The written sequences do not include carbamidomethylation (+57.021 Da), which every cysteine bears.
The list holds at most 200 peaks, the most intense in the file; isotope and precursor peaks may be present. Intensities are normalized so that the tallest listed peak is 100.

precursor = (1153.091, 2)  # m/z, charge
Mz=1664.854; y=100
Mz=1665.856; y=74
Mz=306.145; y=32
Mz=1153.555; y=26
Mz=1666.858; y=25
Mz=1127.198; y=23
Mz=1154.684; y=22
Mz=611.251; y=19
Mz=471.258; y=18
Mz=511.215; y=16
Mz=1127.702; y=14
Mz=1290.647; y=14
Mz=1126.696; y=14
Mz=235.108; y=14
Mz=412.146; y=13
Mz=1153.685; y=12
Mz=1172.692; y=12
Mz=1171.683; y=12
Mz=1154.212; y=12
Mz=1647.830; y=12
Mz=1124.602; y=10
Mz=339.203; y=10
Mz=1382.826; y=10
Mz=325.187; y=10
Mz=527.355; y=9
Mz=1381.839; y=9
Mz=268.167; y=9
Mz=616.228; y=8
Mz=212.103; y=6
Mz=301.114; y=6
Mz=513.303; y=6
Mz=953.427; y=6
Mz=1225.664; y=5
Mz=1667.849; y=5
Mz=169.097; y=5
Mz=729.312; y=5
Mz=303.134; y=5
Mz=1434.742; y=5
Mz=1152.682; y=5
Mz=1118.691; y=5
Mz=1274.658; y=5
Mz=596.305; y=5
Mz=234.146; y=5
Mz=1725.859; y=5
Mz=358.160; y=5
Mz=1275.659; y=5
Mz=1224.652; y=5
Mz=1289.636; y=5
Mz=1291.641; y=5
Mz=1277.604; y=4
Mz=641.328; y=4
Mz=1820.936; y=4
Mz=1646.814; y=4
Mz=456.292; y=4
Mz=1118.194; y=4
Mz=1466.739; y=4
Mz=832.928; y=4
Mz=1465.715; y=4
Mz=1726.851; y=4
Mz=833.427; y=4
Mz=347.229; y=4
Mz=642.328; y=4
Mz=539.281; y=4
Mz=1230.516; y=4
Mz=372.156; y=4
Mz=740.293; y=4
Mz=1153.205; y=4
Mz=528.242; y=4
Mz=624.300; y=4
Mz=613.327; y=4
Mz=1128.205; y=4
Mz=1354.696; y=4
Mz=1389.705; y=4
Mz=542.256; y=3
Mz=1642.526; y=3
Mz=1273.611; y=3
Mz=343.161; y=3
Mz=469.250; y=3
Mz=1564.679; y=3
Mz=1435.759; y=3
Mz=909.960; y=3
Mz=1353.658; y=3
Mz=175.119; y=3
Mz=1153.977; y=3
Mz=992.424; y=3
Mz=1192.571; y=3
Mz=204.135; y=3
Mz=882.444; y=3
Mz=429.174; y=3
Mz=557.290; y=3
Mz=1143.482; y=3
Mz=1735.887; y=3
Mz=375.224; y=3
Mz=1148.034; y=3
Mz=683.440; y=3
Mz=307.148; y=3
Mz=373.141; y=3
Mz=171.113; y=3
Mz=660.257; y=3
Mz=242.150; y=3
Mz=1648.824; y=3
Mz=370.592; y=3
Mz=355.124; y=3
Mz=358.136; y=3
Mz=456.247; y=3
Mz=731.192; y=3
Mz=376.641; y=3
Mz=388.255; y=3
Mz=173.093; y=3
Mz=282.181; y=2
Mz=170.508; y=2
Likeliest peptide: IANDAGVPTLNDFFNLEVVEK
Certainty: strong
PTMs: none; Calculated mass: 2304.1638 Da; Explained intensity: 33%; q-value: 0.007; Source protein: Slr1763 protein (slr1763, P73040); Neutral mass: 2304.167 Da; Order taken from the database: I1-A5, P8-T9, N11-D12, F13-V18, V19-K21
Annotated peaks: internal AND 301.114, internal AGVP 325.187, internal LND 343.161, internal NDAG 358.136, y3 375.224, internal NLEV 456.247, b6 542.256, a7 613.327, b7-NH3 624.300, b7 641.328, y14++ 832.928, y14++ M+1 833.427, y9 1124.602, y11 1353.658, y12 1466.739, y14-NH3 1647.830, y14-NH3 M+1 1648.824, y14 1664.854, y14 M+1 1665.856, y14 M+2 1666.858, y14 M+3 1667.849, y16 1820.936

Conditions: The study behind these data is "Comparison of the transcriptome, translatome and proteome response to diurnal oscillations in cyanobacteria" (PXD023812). The specimen is from Synechocystis sp. PCC 6803 substr. GT-I. Experimental condition: strain: PCC 6803 substrain GT-I; material: cells; medium: BG-11; setting: turbidostat photobioreactor, artificial day-night light regime, 7% CO2. Peptides were produced with trypsin as the protease. Instrument and fragmentation method: Q Exactive HF, HCD.